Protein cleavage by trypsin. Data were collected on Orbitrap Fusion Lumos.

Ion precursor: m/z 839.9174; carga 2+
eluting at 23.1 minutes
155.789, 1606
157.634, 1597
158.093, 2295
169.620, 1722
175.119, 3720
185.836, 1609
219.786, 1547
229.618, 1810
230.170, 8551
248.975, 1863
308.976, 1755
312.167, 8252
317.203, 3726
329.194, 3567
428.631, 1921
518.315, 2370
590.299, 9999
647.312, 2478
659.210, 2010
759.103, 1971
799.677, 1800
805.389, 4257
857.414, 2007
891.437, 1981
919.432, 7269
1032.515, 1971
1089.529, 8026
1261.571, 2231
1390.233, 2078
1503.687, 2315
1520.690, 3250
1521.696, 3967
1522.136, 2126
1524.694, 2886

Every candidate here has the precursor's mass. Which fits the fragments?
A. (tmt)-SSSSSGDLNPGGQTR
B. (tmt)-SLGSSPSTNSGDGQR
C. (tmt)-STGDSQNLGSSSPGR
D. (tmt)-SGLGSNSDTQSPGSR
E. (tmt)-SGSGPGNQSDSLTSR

Choose C, (tmt)-STGDSQNLGSSSPGR.

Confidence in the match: 99%
Peak identities:
158.093,y(1)-NH3
175.119,y(1)
230.170,cleaved tag
312.167,y(3)-NH3
317.203,b(1)
329.194,y(3)
590.299,b(4)
647.312,y(7)
805.389,b(6)
857.414,y(9)-NH3
891.437,a(7)
919.432,b(7)
1032.515,b(8)
1089.529,b(9)
1261.571,y(13)